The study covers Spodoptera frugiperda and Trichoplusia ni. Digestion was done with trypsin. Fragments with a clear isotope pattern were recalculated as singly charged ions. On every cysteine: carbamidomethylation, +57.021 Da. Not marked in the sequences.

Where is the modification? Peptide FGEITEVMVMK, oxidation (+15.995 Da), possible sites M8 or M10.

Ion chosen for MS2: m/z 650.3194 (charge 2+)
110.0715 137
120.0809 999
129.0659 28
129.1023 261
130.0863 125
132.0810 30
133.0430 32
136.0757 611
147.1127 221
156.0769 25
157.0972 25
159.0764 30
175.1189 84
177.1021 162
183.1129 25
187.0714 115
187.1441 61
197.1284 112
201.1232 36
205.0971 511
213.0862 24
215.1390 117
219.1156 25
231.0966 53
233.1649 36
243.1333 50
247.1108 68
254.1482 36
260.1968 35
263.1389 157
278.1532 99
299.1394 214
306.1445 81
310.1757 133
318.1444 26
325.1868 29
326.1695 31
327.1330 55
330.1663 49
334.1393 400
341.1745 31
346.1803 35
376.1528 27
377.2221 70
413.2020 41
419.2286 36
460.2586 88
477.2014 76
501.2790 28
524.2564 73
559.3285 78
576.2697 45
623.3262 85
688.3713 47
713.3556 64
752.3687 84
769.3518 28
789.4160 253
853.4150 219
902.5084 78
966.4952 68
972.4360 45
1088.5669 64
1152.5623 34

y2 at 278.1532 and y3 at 377.2221 can be explained by M8 but not by M10. The peptide is FGEITEVM[Oxidation]VMK; the site is M8.

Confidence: confident, 99%
Peak assignments: 120.0809 imm. F, 129.1023 y1-H2O, 130.0863 y1-NH3, 147.1127 y1, 159.0764 int(GE-CO), 177.1021 a2, 187.0714 int(GE), 187.1441 int(IT-CO), 197.1284 int(IT-H2O), 205.0971 b2, 213.0862 int(TE-H2O), 215.1390 int(IT), 219.1156 int(VM[Oxidation]-CO), 231.0966 int(TE), 243.1333 int(EI), 247.1108 int(VM[Oxidation]), 278.1532 y2, 306.1445 a3, 330.1663 int(TEV), 334.1393 b3, 346.1803 int(VM[Oxidation]V), 376.1528 int(EVM[Oxidation]), 377.2221 y3, 460.2586 y4-CH4SO, 477.2014 int(TEVM[Oxidation]), 524.2564 y4, 559.3285 y5-CH4SO, 623.3262 y5, 688.3713 y6-CH4SO, 752.3687 y6, 789.4160 y7-CH4SO, 853.4150 y7, 966.4952 y8, 1088.5669 y10-CH4SO, 1152.5623 y10